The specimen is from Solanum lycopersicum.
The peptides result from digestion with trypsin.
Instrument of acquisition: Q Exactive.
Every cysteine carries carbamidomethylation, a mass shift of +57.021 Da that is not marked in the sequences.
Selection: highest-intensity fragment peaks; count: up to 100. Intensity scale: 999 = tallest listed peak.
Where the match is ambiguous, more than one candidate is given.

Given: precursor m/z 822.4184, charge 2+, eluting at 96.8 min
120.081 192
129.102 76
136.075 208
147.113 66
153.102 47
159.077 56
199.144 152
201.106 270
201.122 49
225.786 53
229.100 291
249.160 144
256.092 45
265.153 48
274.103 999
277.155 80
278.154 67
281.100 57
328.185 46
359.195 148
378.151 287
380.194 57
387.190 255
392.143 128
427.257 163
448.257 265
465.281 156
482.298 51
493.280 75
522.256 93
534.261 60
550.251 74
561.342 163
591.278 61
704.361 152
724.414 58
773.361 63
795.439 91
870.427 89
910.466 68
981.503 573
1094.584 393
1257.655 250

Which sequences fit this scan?
* TGDLYIADAYLGLMK	0.99

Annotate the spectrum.
ion	m/z
b3	274.103
y9	981.503
y10	1094.584
y4	448.257
b4	387.190
y11	1257.655
immonium Y	136.075
y5	561.342
a4	359.195
int LY-28	249.160
a5	522.256
y7	795.439
int LY	277.155
y1-18	129.102
b5	550.251
y8	910.466
y2	278.154
y1	147.113
y6	724.414
b2	159.077
b3-18	256.092